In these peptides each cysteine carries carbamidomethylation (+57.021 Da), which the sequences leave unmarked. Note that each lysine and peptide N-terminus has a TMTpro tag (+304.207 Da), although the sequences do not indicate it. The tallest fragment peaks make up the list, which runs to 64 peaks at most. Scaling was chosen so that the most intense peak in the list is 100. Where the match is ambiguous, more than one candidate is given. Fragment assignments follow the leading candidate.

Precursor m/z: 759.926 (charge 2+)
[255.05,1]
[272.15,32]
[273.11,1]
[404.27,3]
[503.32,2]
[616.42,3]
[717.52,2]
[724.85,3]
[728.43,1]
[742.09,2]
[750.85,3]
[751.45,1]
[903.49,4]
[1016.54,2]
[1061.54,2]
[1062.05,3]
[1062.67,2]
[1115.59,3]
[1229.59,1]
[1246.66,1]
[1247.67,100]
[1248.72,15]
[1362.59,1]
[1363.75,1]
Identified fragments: y2 +PR 272.15; y11 1115.59; b1 +V 404.27; b2 +V 503.32; b3 +I 616.42; b4 +T 717.52; b8 1061.54; b10 +AD 1247.67; p-H2O++ 750.85; b10 iso1 1248.72
Putative peptide: VVITGETGADPR [99%]
Modified residues: only the fixed ones; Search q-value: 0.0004; Protein match: UDP-glucose 4-epimerase (KY5_0153c, A0A291Q0G1); Residues: 260-271; Taxon: Streptomyces formicae

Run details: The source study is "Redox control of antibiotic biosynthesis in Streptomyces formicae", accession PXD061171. Sample origin: Streptomyces formicae. Conditions of this sample: material: whole-cell biomass; medium: SFM agar; time: 5 days growth. For digestion, trypsin was used. The measurements used Orbitrap Eclipse as the mass spectrometer and CID for fragmentation. The fragment scans are low resolution (about ±0.5 m/z).